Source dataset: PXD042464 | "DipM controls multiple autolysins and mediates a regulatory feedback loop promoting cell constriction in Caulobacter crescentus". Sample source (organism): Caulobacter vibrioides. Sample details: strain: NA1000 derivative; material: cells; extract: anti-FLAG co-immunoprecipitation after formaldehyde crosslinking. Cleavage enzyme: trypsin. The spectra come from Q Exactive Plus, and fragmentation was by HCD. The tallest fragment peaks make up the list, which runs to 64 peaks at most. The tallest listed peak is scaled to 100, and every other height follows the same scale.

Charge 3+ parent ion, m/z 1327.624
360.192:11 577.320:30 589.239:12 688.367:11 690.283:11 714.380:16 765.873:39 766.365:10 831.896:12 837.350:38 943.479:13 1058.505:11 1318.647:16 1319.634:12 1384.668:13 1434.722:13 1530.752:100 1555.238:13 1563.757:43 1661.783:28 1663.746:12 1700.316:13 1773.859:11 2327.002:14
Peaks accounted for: 577.320 [y5], 714.380 [y6 +H], 943.479 [y8 +TQ], 1058.505 [y9 +D], 1318.647 [y11 +FL], 1530.752 [y13 +PD], 765.873 [y13^2+], 1661.783 [y14 +M], 1563.757 [y27^2+], 1555.238 [y27-NH3^2+], 837.350 [b10-H2O], 360.192 [internal-PYV], 688.367 [internal-PYVLSQ]
Peptide: FTYGGGGSGAPYVLSQLTGSYQQMPDFLDTQHSIETK (tentative)
Measured neutral mass: 3979.850 Da